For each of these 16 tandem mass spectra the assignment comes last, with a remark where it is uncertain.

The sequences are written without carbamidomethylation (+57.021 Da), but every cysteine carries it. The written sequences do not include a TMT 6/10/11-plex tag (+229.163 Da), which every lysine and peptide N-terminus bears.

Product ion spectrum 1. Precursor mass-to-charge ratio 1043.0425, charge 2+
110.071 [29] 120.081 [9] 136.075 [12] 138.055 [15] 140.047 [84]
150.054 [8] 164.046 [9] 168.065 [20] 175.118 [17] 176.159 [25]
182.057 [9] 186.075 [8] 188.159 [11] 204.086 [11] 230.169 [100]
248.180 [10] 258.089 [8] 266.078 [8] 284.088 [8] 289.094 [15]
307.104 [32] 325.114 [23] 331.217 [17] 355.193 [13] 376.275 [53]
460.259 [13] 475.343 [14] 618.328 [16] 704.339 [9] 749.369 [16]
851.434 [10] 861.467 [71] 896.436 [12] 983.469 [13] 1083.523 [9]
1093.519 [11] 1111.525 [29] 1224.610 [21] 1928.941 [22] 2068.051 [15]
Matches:
  TEGTMFSQIPCEVK 99%
Modified residues: only the fixed ones
Calculated mass: 2084.0688 Da
Intensity explained: 47%
Backbone bonds with an ion: 10 of 13
Neutral mass: 2084.070 Da
Order not fixed by the main ion series: G3-T4, P10-E12
Explained peaks:
120.081,imm F
230.169,tag ion
331.217,b1
376.275,y1
460.259,b2
475.343,y2
618.328,b4
749.369,b5
861.467,y5
896.436,b6
983.469,b7
1093.519,b8-H2O
1111.525,b8
1224.610,b9

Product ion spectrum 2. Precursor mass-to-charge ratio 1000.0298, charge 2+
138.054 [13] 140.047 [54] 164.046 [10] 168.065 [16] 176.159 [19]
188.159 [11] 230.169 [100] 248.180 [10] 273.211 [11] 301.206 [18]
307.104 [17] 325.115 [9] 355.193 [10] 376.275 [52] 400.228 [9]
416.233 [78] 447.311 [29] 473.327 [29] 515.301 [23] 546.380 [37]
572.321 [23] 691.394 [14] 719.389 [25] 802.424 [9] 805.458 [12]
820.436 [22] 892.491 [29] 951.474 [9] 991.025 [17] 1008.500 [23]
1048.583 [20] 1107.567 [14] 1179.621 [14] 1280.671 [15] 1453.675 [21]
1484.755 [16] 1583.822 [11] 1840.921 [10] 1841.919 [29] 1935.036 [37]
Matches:
  ADVGFTMGVSGSDVAK 99%
Modified residues: only the fixed ones
Calculated mass: 1998.0498 Da
Intensity explained: 69%
Backbone bonds with an ion: 13 of 15
Neutral mass: 1998.045 Da
Order not fixed by the main ion series: G11-D13
Explained peaks:
230.169,tag ion
273.211,a1
301.206,b1
376.275,y1
416.233,b2
447.311,y2
515.301,b3
546.380,y3
572.321,b4
691.394,a5
719.389,b5
802.424,b6-H2O
805.458,y6
820.436,b6
892.491,y7
951.474,b7
991.025,p-H2O++
1008.500,b8
1048.583,y9
1107.567,b9
1179.621,y10
1280.671,y11
1453.675,b13
1484.755,y13
1583.822,y14

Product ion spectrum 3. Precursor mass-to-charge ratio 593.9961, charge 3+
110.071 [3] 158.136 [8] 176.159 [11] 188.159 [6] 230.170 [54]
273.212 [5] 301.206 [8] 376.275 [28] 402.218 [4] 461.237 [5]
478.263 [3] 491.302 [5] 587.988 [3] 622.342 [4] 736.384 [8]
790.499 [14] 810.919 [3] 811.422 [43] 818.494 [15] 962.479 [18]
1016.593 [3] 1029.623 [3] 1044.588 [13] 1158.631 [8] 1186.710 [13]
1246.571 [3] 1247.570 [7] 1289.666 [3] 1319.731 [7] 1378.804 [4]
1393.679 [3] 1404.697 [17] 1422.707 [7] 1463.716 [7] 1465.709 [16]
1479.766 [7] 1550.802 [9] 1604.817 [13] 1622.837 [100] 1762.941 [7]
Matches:
  ACKPENMDK 99%
Modified residues: only the fixed ones
Calculated mass: 1778.9628 Da
Intensity explained: 45%
Backbone bonds with an ion: 7 of 8
Neutral mass: 1778.966 Da
Order not fixed by the main ion series: P4-E5
Explained peaks:
230.170,tag ion
273.212,a1
301.206,b1
376.275,y1
461.237,b2
491.302,y2
587.988,p-H2O+++
622.342,y3
736.384,y4
790.499,a3
818.494,b3
962.479,y6
1016.593,a5
1044.588,b5
1158.631,b6
1289.666,b7
1319.731,y7
1404.697,b8
1479.766,y8

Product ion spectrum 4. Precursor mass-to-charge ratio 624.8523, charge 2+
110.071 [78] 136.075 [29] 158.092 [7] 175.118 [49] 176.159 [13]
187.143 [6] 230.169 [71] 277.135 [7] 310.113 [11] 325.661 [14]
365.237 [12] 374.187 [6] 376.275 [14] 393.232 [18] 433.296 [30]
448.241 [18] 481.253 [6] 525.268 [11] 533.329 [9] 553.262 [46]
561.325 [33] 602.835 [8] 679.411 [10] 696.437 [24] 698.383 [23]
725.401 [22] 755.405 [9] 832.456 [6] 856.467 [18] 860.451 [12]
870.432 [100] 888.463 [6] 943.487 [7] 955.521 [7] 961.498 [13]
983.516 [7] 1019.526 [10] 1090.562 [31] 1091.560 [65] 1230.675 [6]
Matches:
  YCPPLTIR 90%
Modified residues: only the fixed ones
Calculated mass: 1247.6899 Da
Intensity explained: 38%
Backbone bonds with an ion: 5 of 7
Neutral mass: 1247.690 Da
Order not fixed by the main ion series: P3-L5
Explained peaks:
136.075,imm Y
158.092,y1-NH3
175.118,y1
230.169,tag ion
365.237,a1
393.232,b1
525.268,a2
553.262,b2
679.411,y6-NH3
696.437,y6
832.456,a5
856.467,y7
860.451,b5
943.487,b6-H2O
961.498,b6

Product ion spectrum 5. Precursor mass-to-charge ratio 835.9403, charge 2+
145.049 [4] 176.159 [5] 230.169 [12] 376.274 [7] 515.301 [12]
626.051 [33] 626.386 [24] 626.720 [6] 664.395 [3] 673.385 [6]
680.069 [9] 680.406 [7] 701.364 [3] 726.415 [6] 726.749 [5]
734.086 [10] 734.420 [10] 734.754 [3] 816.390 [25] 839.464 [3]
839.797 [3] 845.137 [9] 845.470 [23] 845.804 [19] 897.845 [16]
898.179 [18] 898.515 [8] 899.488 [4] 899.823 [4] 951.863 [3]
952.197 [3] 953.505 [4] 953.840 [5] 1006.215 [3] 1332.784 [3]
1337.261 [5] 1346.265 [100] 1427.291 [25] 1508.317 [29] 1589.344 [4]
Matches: no reliable match
Neutral mass: 1669.866 Da

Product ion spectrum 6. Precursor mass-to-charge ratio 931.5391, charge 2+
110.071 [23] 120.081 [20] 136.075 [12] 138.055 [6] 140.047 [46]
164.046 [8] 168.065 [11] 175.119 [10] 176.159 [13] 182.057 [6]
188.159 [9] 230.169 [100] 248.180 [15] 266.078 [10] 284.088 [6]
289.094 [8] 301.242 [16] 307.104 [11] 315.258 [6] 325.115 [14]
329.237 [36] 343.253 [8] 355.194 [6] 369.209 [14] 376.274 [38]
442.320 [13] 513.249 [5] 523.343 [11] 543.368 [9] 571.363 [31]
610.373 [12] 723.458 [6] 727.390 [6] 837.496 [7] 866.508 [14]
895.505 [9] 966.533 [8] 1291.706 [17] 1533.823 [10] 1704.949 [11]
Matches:
  VIEPLDENLSFK 99%
Modified residues: only the fixed ones
Calculated mass: 1861.0603 Da
Intensity explained: 52%
Backbone bonds with an ion: 8 of 11
Neutral mass: 1861.064 Da
Order not fixed by the main ion series: P4-E7
Explained peaks:
120.081,imm F
230.169,tag ion
301.242,a1
329.237,b1
376.274,y1
442.320,b2
523.343,y2
543.368,a3
571.363,b3
610.373,y3
723.458,y4
837.496,y5
1291.706,y9
1533.823,y11

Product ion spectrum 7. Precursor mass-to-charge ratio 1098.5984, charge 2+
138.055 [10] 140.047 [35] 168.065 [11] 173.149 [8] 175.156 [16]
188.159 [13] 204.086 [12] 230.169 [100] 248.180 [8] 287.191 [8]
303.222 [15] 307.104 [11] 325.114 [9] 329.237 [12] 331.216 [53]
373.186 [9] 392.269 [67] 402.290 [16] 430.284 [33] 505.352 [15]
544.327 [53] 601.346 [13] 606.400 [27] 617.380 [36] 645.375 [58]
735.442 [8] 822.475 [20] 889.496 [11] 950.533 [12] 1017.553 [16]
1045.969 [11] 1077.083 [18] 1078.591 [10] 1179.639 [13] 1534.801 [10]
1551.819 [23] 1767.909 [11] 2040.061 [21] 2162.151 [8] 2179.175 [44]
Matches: unknown
Neutral mass: 2195.182 Da

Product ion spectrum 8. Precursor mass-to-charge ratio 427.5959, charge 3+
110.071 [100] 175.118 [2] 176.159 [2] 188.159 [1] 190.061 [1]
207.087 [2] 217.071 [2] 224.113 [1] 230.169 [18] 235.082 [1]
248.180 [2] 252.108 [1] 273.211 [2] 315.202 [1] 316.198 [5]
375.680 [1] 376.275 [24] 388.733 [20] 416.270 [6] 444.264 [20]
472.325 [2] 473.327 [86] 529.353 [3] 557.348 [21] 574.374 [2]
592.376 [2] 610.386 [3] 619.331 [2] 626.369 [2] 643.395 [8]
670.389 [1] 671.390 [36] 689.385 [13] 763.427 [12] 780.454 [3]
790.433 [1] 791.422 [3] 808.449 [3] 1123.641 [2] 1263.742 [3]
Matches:
  DVLNHPK 85%
Modified residues: only the fixed ones
Calculated mass: 1279.7654 Da
Intensity explained: 81%
Backbone bonds with an ion: 5 of 6
Neutral mass: 1279.766 Da
Order not fixed by the main ion series: D1-V2
Explained peaks:
110.071,imm H
224.113,int. NH-CO
230.169,tag ion
252.108,int. NH
376.275,y1
416.270,a2
444.264,b2
473.327,y2
529.353,a3
557.348,b3
592.376,y3-H2O
610.386,y3
643.395,a4
671.390,b4
780.454,a5
790.433,b5-H2O
791.422,b5-NH3
808.449,b5

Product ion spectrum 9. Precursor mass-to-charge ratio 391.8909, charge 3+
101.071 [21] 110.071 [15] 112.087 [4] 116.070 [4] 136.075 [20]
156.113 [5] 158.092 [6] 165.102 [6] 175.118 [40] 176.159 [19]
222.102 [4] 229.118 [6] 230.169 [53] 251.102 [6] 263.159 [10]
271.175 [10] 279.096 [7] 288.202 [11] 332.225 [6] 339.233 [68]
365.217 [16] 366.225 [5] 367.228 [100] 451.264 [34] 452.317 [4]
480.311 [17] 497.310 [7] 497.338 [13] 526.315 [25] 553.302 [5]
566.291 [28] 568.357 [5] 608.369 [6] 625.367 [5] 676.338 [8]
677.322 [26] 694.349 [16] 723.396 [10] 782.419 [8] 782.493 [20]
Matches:
  HLQDYIR 95%
Modified residues: only the fixed ones
Calculated mass: 1172.6505 Da
Intensity explained: 75%
Backbone bonds with an ion: 6 of 6
Neutral mass: 1172.651 Da
Order not fixed by the main ion series: none
Explained peaks:
101.071,imm Q
110.071,imm H
112.087,imm R-NH3
136.075,imm Y
158.092,y1-NH3
175.118,y1
230.169,tag ion
251.102,int. DY-CO
271.175,y2-NH3
279.096,int. DY
288.202,y2
339.233,a1
367.228,b1
451.264,y3
452.317,a2
480.311,b2
566.291,y4
608.369,b3
676.338,y5-H2O
677.322,y5-NH3
694.349,y5
723.396,b4

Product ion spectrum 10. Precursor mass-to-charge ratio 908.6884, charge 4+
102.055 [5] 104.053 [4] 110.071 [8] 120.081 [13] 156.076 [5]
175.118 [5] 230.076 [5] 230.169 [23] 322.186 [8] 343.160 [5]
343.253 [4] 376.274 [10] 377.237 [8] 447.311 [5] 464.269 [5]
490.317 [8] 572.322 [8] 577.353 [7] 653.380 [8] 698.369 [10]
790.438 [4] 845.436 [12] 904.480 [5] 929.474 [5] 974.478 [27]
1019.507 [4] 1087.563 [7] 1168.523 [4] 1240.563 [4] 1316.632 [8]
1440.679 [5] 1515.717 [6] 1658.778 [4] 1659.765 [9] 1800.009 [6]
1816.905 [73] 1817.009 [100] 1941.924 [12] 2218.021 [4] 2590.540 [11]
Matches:
  FYTGFEINDVSGMPLTDHEMVDNHYNK 99%
Modified residues: only the fixed ones
Calculated mass: 3630.7165 Da
Intensity explained: 40%
Backbone bonds with an ion: 14 of 26
Neutral mass: 3630.724 Da
Order not fixed by the main ion series: Y2-G4, N8-D9, V10-M13, P14-D17, H18-V21
Explained peaks:
102.055,imm E
104.053,imm M
110.071,imm H
120.081,imm F
230.169,tag ion
343.160,int. IND
376.274,y1
377.237,b1
490.317,y2
653.380,y3
698.369,b4
790.438,y4
845.436,b5
904.480,y5
974.478,b6
1019.507,y6
1087.563,b7
1316.632,b9
1515.717,y10
1941.924,y14

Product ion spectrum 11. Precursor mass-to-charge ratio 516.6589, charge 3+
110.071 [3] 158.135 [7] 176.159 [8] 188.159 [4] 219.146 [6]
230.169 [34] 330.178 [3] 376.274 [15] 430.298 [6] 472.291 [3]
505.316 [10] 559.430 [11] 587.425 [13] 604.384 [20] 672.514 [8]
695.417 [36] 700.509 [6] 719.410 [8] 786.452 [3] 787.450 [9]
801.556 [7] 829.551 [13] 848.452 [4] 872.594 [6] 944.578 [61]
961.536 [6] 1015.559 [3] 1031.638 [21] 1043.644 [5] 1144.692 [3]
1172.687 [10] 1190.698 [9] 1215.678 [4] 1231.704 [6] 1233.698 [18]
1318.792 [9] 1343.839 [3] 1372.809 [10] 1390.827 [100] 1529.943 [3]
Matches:
  KLEDVEK 98%
Modified residues: only the fixed ones
Calculated mass: 1546.9539 Da
Intensity explained: 45%
Backbone bonds with an ion: 6 of 6
Neutral mass: 1546.955 Da
Order not fixed by the main ion series: none
Explained peaks:
230.169,tag ion
376.274,y1
505.316,y2
559.430,a1
587.425,b1
604.384,y3
672.514,a2
700.509,b2
719.410,y4
801.556,a3
829.551,b3
848.452,y5
944.578,b4
961.536,y6
1043.644,b5
1144.692,a6
1172.687,b6

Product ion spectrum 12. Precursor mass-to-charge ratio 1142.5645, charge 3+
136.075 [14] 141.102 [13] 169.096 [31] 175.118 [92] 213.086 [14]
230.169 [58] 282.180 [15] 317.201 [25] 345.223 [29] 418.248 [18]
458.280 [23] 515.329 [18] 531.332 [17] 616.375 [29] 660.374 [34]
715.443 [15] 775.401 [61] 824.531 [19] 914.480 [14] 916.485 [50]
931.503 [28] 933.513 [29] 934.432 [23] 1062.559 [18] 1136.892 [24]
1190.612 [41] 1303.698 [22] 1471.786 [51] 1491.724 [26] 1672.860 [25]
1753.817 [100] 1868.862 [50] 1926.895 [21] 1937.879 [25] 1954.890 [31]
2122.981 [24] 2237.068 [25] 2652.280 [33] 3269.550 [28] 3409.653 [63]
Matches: unidentified
Neutral mass: 3424.672 Da

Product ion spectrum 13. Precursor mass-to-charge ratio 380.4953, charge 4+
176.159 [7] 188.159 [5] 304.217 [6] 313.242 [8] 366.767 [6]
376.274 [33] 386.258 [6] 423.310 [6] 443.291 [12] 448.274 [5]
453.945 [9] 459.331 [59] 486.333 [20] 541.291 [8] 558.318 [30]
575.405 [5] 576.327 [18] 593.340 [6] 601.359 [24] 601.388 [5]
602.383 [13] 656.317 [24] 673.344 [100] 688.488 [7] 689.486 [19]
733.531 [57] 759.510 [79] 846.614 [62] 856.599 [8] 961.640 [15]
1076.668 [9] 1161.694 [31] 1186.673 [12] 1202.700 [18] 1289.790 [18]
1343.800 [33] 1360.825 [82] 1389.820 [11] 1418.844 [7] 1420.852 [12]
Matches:
  GRDDIKK 90%
Modified residues: only the fixed ones
Calculated mass: 1517.9498 Da
Intensity explained: 39%
Backbone bonds with an ion: 5 of 6
Neutral mass: 1517.952 Da
Order not fixed by the main ion series: G1-R2
Explained peaks:
376.274,y1
443.291,b2
541.291,b3-NH3
558.318,b3
656.317,b4-NH3
673.344,b4
733.531,y2
846.614,y3
961.640,y4
1076.668,y5

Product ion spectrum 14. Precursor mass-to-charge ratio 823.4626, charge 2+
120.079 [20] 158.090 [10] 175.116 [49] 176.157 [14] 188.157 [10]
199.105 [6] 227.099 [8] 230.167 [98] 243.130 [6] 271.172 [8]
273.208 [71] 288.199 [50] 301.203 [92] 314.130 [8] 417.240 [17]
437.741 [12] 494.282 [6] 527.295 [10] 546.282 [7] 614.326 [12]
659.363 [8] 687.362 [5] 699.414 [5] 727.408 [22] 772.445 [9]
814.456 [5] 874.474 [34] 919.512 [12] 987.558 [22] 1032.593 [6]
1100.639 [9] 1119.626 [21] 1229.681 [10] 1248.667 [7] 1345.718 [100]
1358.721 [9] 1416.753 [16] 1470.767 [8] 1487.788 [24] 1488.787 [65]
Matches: unassigned
Neutral mass: 1644.911 Da

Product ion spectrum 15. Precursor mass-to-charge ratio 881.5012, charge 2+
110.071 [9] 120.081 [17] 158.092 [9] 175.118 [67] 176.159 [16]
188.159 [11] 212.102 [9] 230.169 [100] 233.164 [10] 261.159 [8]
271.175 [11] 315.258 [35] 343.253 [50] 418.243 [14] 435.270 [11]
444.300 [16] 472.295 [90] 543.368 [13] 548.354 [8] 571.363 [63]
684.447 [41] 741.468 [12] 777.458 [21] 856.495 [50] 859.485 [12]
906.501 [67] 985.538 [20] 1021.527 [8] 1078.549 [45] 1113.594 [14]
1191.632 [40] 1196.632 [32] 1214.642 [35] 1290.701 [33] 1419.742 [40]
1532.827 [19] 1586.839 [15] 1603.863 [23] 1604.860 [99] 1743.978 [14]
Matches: not identified
Neutral mass: 1760.988 Da

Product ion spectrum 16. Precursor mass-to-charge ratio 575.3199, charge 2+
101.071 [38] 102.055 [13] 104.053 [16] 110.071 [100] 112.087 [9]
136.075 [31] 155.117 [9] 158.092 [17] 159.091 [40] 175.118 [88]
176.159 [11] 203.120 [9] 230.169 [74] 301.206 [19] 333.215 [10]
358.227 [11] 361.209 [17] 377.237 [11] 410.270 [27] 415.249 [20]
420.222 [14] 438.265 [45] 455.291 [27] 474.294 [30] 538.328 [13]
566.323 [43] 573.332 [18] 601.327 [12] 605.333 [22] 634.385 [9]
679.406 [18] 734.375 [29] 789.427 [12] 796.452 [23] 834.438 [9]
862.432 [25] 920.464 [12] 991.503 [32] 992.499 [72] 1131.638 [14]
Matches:
  MIMEQIR 85%
Modified residues: only the fixed ones
Calculated mass: 1148.6249 Da
Intensity explained: 39%
Backbone bonds with an ion: 6 of 6
Neutral mass: 1148.625 Da
Order not fixed by the main ion series: none
Explained peaks:
101.071,imm Q
102.055,imm E
104.053,imm M
112.087,imm R-NH3
158.092,y1-NH3
175.118,y1
230.169,tag ion
333.215,a1
361.209,b1
474.294,b2
605.333,b3
734.375,b4
789.427,y6
834.438,a5
862.432,b5

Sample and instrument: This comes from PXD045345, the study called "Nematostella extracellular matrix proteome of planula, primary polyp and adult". Organism: Nematostella vectensis. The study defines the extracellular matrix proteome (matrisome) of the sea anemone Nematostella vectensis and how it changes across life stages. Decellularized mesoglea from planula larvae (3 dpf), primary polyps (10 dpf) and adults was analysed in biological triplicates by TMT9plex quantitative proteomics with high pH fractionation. Proteins were digested with trypsin. Spectra from Q Exactive.